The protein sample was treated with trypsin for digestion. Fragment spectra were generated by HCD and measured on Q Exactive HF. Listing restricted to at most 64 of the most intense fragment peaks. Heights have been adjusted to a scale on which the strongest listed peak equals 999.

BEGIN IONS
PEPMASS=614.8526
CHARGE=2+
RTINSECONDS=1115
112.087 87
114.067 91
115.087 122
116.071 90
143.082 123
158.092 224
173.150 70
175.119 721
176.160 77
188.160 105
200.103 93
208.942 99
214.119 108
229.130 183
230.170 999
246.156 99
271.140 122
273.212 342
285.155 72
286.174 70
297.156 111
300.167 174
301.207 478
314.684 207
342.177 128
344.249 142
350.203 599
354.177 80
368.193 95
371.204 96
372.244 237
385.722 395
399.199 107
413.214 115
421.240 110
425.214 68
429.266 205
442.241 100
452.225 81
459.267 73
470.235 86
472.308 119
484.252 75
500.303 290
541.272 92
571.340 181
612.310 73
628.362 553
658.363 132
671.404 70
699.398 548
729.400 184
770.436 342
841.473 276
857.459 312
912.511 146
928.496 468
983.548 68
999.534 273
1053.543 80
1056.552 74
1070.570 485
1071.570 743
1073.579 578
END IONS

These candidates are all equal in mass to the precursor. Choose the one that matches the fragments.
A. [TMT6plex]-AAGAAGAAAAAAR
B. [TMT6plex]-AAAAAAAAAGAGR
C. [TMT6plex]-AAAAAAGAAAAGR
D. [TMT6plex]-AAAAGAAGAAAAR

Best fit: A
Matched fragment ions of the b and y series: 18 for A, 5 for B, 5 for C and 13 for D.

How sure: 99%
Peaks accounted for:
- 112.087: imm(R-NH3)
- 115.087: int AA-CO
- 143.082: int AA
- 158.092: y1-NH3
- 175.119: y1
- 200.103: int AGA
- 214.119: int AAA
- 229.130: y2-NH3
- 230.170: cleaved tag
- 246.156: y2
- 271.140: int AGAA
- 273.212: a1
- 285.155: int AAAA
- 300.167: y3-NH3
- 301.207: b1
- 344.249: a2
- 371.204: y4-NH3
- 372.244: b2
- 429.266: b3
- 442.241: y5-NH3
- 459.267: y5
- 472.308: a4
- 500.303: b4
- 571.340: b5
- 628.362: b6
- 658.363: y8
- 671.404: a7
- 699.398: b7
- 729.400: y9
- 770.436: b8
- 841.473: b9
- 857.459: y11
- 912.511: b10
- 928.496: y12
- 983.548: b11